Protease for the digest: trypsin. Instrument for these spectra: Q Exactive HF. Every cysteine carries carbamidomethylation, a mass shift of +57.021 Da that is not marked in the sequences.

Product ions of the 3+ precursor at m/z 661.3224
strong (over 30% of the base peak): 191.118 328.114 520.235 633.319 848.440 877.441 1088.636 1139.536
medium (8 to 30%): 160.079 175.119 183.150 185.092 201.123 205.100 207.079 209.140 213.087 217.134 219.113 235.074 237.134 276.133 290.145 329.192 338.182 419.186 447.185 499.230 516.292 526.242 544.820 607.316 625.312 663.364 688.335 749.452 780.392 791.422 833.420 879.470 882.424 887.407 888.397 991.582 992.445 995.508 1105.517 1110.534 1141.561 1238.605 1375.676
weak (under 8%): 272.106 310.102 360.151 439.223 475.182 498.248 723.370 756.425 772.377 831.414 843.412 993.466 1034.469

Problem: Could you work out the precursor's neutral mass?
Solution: (m/z − 1.00728) × 3 = 1980.945 Da.

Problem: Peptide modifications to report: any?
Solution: Modifications to report: none.

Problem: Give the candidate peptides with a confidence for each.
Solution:
1. AFGMTVHVFDPFLTEDR 0.99

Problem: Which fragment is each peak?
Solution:
175.119,y1 +R
290.145,y2 +D
419.186,y3 +E
520.235,y4 +T
633.319,y5 +L
780.392,y6 +F
877.441,y7 +P
439.223,y7²⁺
1139.536,y9 +FD
1238.605,y10 +V
688.335,y11²⁺ +H
882.424,y15²⁺
219.113,b2 +AF
276.133,b3 +G
843.412,b8
1105.517,b10 +FD
191.118,a2
185.092,DP-CO internal
201.123,TV internal
209.140,VH-CO internal
213.087,DP internal
237.134,VH internal
338.182,TVH internal
499.230,HVFD internal

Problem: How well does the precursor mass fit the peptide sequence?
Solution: Taking 661.3207 as the calculated m/z, the error equals +2.5 ppm.

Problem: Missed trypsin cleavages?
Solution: The peptide contains none.